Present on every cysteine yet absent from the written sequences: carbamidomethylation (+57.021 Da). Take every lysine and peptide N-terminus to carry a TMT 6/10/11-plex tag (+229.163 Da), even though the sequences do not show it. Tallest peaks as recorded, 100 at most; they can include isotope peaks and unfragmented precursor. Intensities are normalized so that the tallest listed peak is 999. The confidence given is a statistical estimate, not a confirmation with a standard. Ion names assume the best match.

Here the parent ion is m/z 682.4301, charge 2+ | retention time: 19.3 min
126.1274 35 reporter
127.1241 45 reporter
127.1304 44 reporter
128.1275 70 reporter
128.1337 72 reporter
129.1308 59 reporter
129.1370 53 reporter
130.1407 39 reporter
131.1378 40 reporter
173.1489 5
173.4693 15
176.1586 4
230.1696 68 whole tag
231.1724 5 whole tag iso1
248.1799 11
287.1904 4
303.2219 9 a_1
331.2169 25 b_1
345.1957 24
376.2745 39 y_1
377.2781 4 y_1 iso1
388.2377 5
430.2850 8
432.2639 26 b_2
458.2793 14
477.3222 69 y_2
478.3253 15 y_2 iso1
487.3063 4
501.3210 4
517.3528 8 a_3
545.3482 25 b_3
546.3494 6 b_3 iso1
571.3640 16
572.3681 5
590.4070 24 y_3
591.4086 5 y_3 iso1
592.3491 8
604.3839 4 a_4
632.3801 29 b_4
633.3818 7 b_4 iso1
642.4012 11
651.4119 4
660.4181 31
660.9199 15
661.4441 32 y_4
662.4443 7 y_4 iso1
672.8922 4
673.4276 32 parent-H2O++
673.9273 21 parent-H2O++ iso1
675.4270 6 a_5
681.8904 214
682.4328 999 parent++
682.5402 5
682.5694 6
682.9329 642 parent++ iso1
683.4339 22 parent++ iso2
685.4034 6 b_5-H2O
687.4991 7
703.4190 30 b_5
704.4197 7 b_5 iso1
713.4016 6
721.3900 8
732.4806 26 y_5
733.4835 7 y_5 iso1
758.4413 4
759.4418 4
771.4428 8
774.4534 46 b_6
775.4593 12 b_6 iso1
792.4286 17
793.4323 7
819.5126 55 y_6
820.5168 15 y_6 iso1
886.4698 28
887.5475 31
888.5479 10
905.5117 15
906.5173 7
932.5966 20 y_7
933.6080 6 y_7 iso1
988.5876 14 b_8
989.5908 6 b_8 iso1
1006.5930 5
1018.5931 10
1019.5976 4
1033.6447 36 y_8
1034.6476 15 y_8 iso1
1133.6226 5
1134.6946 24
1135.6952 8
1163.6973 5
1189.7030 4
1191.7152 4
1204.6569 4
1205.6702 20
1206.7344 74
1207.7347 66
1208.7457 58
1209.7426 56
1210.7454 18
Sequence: TTLSAAITK (confidence 99%)
Chemical formula: C55[13C]8H112N12[15N]2O18
Mass error: -2.3 ppm
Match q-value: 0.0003
Protein match: Elongation factor Tu (CTHT_0065730, G0SGB5)
Protein positions: 68-76
Species: Chaetomium thermophilum
Neutral mass: 1362.846 Da
Order taken from the database: none
Likely interfering peptide: DILAEDTK, charge 2, m/z 681.90; its peaks: b_2 458.2793, b_3 571.3640, y_3 592.3491, b_4 642.4012, y_4 721.3900, b_5 771.4428, y_5 792.4286, b_6 886.4698, y_6 905.5117, y_7 1018.5931

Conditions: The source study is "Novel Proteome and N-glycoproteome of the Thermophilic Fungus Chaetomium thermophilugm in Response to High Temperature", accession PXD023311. Organism of origin: Thermochaetoides thermophila. Experimental condition: strain: CGMCC 3.17990; material: mycelium; medium: CCM medium; time: 3 days growth; temperature: 30, 50 and 55 °C mixed in one TMT set; fraction: 4. The proteins had been digested by trypsin. Instrument = Q Exactive Plus; fragmentation = HCD.